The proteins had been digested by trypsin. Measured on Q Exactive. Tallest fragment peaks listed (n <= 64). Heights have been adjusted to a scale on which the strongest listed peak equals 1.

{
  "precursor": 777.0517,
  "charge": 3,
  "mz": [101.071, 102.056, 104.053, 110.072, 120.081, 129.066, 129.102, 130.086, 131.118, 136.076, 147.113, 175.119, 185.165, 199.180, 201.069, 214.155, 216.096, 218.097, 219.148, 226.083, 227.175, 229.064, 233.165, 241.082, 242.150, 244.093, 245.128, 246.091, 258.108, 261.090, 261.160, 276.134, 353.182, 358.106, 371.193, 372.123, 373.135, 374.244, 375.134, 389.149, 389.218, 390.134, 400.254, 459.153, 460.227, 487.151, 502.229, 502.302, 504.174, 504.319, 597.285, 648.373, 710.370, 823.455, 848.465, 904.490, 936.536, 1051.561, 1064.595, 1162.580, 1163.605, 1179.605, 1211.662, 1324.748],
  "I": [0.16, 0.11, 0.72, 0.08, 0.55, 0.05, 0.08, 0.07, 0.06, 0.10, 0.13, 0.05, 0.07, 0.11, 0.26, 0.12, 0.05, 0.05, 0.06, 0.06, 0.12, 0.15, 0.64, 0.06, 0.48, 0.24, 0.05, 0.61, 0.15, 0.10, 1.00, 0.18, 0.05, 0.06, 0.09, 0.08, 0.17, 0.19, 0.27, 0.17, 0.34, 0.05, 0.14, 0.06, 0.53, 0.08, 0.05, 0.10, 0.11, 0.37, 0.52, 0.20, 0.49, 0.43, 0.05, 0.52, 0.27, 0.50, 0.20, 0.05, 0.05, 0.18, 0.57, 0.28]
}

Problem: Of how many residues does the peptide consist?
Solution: Peptide length = 20 residues.

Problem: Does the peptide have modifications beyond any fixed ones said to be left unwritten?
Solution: No, none.

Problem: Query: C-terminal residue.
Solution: Arginine (R).

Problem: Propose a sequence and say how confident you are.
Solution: MNEEMEQIIFQIILHGGNGR, probability 99%

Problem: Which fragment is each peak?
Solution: 175.119 (y1), 460.227 (y5), 597.285 (y6), 710.370 (y7), 823.455 (y8), 936.536 (y9), 1064.595 (y10), 1211.662 (y11), 1324.748 (y12), 246.091 (b2), 375.134 (b3), 504.174 (b4), 904.490 (y16-H2O^2+), 229.064 (b2-NH3), 358.106 (b3-NH3), 487.151 (b4-NH3), 218.097 (a2), 199.180 (internal II-CO), 214.155 (internal QI-CO), 216.096 (internal NE-CO), 226.083 (internal NE-H2O), 227.175 (internal II), 233.165 (internal IF-CO), 242.150 (internal QI), 244.093 (internal NE), 258.108 (internal EQ), 261.090 (internal EM), 261.160 (internal IF), 276.134 (internal FQ), 353.182 (internal EQI-H2O), 371.193 (internal EQI), 372.123 (internal EEM-H2O), 373.135 (internal NEE), 374.244 (internal IIF), 389.149 (internal MEQ), 389.218 (internal IFQ), 390.134 (internal EEM), 502.302 (internal QIIF), 101.071 (imm. Q), 102.056 (imm. E), 104.053 (imm. M), 110.072 (imm. H), 120.081 (imm. F)

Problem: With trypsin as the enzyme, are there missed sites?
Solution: No missed sites.